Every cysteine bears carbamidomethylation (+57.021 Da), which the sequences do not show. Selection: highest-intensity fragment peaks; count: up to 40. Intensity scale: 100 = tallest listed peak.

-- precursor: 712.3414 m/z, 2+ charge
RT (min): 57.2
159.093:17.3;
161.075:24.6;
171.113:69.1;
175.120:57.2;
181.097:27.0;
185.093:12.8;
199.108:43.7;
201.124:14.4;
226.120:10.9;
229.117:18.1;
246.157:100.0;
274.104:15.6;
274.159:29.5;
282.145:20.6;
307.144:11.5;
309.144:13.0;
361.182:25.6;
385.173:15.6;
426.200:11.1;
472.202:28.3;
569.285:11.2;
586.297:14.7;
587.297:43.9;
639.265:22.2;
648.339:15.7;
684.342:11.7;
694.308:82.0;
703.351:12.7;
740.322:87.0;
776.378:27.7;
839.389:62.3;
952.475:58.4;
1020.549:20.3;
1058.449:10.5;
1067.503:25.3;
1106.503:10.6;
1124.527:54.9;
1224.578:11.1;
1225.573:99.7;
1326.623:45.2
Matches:
* PTTGDLVTYDDAR: 99%
PTMs: none; Formula: C60H94N16O24; Theoretical neutral mass: 1422.6627 Da; Matched intensity: 67%; Bond coverage: 10 of 12; Measured neutral mass: 1422.668 Da; Stretches of unproven order: T8-D10
Labelled peaks:
171.113 → a2
175.120 → y1
181.097 → b2-H2O
199.108 → b2
201.124 → int. VT
229.117 → int. DL
246.157 → y2
274.104 → int. TGD
282.145 → b3-H2O
361.182 → y3
472.202 → b5
740.322 → y6
839.389 → y7
952.475 → y8
1067.503 → y9
1106.503 → y10-H2O
1124.527 → y10
1225.573 → y11
1326.623 → y12

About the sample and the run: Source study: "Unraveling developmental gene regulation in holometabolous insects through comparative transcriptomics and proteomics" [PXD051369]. This sample is of Bombyx mori origin. Enzyme used for proteolysis: trypsin. Tandem mass spectra were obtained on Orbitrap Exploris 480 by means of HCD fragmentation.